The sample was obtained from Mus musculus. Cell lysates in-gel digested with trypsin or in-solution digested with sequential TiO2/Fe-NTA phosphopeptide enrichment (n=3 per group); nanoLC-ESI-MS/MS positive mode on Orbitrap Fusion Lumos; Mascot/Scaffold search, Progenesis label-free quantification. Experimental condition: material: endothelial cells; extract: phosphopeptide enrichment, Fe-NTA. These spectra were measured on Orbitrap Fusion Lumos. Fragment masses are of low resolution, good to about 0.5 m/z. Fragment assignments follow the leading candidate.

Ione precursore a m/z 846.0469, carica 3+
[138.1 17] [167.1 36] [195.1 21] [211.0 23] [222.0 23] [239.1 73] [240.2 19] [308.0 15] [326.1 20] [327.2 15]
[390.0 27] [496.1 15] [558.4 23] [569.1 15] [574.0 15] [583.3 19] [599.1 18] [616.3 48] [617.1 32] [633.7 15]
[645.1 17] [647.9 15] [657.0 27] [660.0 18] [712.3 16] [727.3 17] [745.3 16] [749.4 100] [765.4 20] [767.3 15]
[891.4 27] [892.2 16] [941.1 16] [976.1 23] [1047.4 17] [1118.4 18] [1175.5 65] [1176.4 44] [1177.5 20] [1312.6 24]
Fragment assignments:
a2	211.0
b2	239.1
b3-H2O	308.0
b3	326.1
y4	390.0
y9 2+	496.1
y6-NH3	599.1
y6	616.3
y13-H2O 2+	647.9
y13 2+	657.0
y7-NH3	727.3
b13 2+	745.3
y8	891.4
y8 M+1	892.2
y18 2+	941.1
y10	1047.4
y11	1118.4
y12	1175.5
y12 M+1	1176.4
y13	1312.6
Interpretation: THSYS(+79.97)PLETQHGAGVFQPESAGR [80%]; or THS(+79.97)YSPLETQHGAGVFQPESAGR [15%]
Protein: Dystonin (Dst, Q91ZU6) | Protein positions: 2627-2649 | Species: Mus musculus | Observed mass: 2535.119 Da